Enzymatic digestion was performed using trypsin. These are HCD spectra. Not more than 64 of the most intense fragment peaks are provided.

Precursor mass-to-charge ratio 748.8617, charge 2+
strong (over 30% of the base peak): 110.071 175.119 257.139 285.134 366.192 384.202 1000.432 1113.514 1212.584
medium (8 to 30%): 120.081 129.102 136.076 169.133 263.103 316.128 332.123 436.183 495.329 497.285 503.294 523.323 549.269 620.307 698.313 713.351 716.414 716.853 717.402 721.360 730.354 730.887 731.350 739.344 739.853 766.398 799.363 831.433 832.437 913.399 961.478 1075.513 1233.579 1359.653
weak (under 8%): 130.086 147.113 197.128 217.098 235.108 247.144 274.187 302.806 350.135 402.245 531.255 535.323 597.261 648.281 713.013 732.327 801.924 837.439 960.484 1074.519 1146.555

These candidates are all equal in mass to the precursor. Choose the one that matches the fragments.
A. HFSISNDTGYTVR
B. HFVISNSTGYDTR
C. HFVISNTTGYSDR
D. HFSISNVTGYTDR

Candidate C. Totals of matched b and y ions: 5 for A, 10 for B, 12 for C and 4 for D.

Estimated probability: 99%
Annotated peaks: 175.119 is y1+ | 597.261 is y5+ | 698.313 is y6+ | 799.363 is y7+ | 913.399 is y8+ | 1000.432 is y9+ | 1113.514 is y10+ | 1212.584 is y11+ | 1359.653 is y12+ | 285.134 is b2+ | 384.202 is b3+ | 497.285 is b4+ | 366.192 is b3-H2O+ | 257.139 is a2+ | 739.853 is precursor-H2O++ | 247.144 is int. FV | 110.071 is imm H | 120.081 is imm F | 136.076 is imm Y